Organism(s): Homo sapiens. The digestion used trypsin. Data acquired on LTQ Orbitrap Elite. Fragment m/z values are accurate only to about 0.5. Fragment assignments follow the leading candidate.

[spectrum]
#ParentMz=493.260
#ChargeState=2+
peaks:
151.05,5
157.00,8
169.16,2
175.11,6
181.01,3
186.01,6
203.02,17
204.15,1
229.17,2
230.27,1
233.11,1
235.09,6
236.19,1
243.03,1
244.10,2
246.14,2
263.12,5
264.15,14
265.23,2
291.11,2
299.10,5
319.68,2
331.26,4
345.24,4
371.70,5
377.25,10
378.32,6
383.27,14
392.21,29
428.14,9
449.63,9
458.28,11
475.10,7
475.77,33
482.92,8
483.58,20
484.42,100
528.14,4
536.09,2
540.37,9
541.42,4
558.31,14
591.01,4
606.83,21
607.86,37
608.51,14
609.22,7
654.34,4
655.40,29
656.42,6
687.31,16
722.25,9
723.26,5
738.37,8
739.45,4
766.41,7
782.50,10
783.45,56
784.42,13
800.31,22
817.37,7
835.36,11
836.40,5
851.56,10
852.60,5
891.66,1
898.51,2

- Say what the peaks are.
  484.42 is parent-H2O²⁺; 783.45 is y6; 392.21 is y6²⁺; 655.40 is y5; 203.02 is b2; 383.27 is y6-H2O²⁺; 264.15 is y2; 784.42 is y6 M+1; 835.36 is b7; 377.25 is y3; 722.25 is b6; 540.37 is y4; 449.63 is y7²⁺; 428.14 is b4-H2O; 766.41 is y6-NH3; 609.22 is b5; 817.37 is b7-H2O; 186.01 is b2-NH3; 175.11 is a2; 656.42 is y5 M+1; 151.05 is y1; 723.26 is b6 M+1; 836.40 is b7 M+1; 541.42 is y4 M+1

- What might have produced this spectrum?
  {"SDQDYILK(+4)": 0.99}

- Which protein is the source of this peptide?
  Proliferation-associated protein 2G4 (PA2G4, Q9UQ80), residues 94 to 101.